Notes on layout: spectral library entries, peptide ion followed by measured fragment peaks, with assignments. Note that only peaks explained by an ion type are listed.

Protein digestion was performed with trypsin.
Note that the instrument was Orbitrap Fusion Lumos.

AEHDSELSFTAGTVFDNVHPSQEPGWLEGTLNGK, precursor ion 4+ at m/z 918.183
(110.071;364) [immonium H]
(120.081;1000) [immonium F]
(159.091;282) [immonium W]
(173.092;121) [a2]
(204.134;196) [y2]
(235.117;112) [int(HP)]
(253.093;111) [int(HD)]
(301.150;149) [y3-NH3]
(313.151;138) [int(PSQ)]
(318.179;333) [y3]
(338.146;198) [b3]
(341.162;104) [int(PGW)]
(377.145;112) [int(FDN)]
(431.260;118) [y4]
(442.194;121) [int(PSQE)]
(453.172;256) [b4]
(540.202;151) [b5]
(585.757;102) [b11-H2O^2+]
(589.330;523) [y6]
(669.245;592) [b6]
(718.372;547) [y7]
(754.339;184) [a7]
(764.325;103) [b7-H2O]
(782.331;834) [b7]
(831.454;564) [y8]
(851.355;837) [b8-H2O]
(869.364;720) [b8]
(998.424;256) [b9-H2O]
(1016.436;180) [b9]
(1099.476;800) [b10-H2O]
(1117.484;180) [b10]
(1154.575;146) [y11-NH3]
(1171.606;796) [y11]
(1328.578;245) [b13-H2O]
(1612.795;596) [y15]
(1731.841;138) [y16-H2O]
(1749.859;210) [y16]
(2077.988;173) [y19]
(2208.040;167) [y20-NH3]
(2225.056;750) [y20]
(2324.129;273) [y21]
(2464.162;252) [y23-H2O]
(2482.184;445) [y23]
(2553.222;160) [y24]
Confidence: secure

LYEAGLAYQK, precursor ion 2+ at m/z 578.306
(101.071;28) [immonium Q]
(129.102;44) [y1-H2O]
(130.086;29) [y1-NH3]
(136.076;820) [immonium Y]
(147.113;61) [y1]
(183.076;14) [int(EA-H2O)]
(201.087;15) [int(EA)]
(207.113;13) [int(AY-CO)]
(235.107;20) [int(AY)]
(242.150;65) [int(AGL)]
(249.159;1000) [a2]
(257.161;67) [y2-H2O]
(258.144;123) [y2-NH3]
(265.118;94) [int(YE-CO)]
(275.171;151) [y2]
(277.154;342) [b2]
(292.129;77) [int(YQ)]
(293.112;111) [int(YE)]
(313.187;53) [int(AGLA)]
(363.165;28) [int(AYQ)]
(364.150;48) [int(YEA)]
(371.191;26) [int(EAGL)]
(378.200;15) [a3]
(405.214;28) [int(GLAY)]
(406.197;85) [b3]
(431.228;18) [y8-H2O^2+]
(438.234;267) [y3]
(476.249;31) [int(LAYQ)]
(477.237;13) [b4]
(506.261;18) [a5]
(509.270;235) [y4]
(534.257;24) [b5]
(622.352;62) [y5]
(662.346;13) [y6-NH3]
(679.376;338) [y6]
(750.414;503) [y7]
(861.444;207) [y8-H2O]
(879.455;746) [y8]
(1042.518;224) [y9]
Confidence: secure

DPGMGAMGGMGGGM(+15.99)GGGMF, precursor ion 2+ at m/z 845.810
(104.053;456) [immonium M]
(120.081;241) [immonium F]
(155.081;90) [int(PG)]
(161.074;151) [int(GM-CO)]
(166.086;237) [y1]
(172.071;152) [int(GGG)]
(185.092;78) [a2]
(189.069;109) [int(GM)]
(205.064;94) [int(GM(+15.99))]
(213.087;181) [b2]
(246.090;79) [int(GMG)]
(262.085;112) [int(GGM(+15.99))]
(270.108;419) [b3]
(286.120;70) [int(PGM)]
(297.127;200) [y2]
(303.112;102) [int(GGMG)]
(319.108;204) [int(GGGM(+15.99))]
(401.148;135) [b4]
(440.162;70) [b5-H2O]
(458.169;157) [b5]
(501.210;72) [a6]
(511.197;84) [b6-H2O]
(529.208;507) [b6]
(660.246;414) [b7]
(717.263;172) [b8]
(756.284;107) [b9-H2O]
(774.293;326) [b9]
(887.316;80) [b10-H2O]
(905.331;428) [b10]
(962.355;257) [b11]
(1019.374;382) [b12]
(1058.393;132) [b13-H2O]
(1076.395;1000) [b13]
(1223.424;200) [b14]
(1280.458;98) [b15]
(1394.499;70) [b17]
Confidence: secure